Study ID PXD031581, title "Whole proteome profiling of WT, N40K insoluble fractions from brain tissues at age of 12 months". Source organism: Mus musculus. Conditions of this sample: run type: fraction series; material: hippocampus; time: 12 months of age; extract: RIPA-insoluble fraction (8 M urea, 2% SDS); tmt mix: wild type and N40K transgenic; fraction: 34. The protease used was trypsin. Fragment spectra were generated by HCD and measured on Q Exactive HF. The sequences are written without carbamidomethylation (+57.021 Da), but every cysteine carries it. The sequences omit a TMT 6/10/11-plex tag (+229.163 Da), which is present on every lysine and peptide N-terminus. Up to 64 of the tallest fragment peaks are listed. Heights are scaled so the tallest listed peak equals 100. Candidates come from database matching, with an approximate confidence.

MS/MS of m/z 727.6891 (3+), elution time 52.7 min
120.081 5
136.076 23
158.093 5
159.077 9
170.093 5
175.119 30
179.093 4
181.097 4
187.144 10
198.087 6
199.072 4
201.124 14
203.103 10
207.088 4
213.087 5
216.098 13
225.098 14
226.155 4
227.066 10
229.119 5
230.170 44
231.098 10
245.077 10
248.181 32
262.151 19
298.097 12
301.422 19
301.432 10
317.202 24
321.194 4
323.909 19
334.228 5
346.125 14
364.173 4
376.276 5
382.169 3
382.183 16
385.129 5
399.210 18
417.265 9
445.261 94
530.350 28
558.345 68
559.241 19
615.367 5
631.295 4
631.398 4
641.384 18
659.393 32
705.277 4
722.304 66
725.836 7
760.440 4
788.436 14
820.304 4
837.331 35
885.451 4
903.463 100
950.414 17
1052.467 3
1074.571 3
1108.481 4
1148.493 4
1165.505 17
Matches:
- SQLTEDLGGTLDYCHSR (99%)
PTMs: only the fixed ones; Elemental formula: C88[13C]4H146N25[15N]O33S; Precursor mass error: +3.8 ppm; Cleavages seen: 15 of 16; From protein: Guanine nucleotide exchange factor DBS (Mcf2l, Q64096); Protein positions: 210-226; Organism: Mus musculus; Order not shown by the fragments: G9-T10
Ions assigned:
903.463 b6
445.261 b2
558.345 b3
722.304 y5
230.170 cleaved tag
837.331 y6
659.393 b4
175.119 y1
530.350 a3
317.202 b1
136.076 imm(Y)
559.241 y4
262.151 y2
641.384 b4-H2O
399.210 y3
950.414 y7
1165.505 y10
382.183 y3-NH3
346.125 int TED
788.436 b5
201.124 int DL-CO
225.098 int HS
216.098 int GGT
298.097 int CH
231.098 int TE
203.103 int TE-CO
245.077 int ED
227.066 int ED-H2O
159.077 int GT
417.265 a2
198.087 int GGT-H2O
229.119 int DL
158.093 y1-NH3
213.087 int TE-H2O
385.129 int CHS
760.440 a5
820.304 y6-NH3
207.088 int HS-H2O
885.451 b6-H2O
631.398 a4
1108.481 y9
705.277 y5-NH3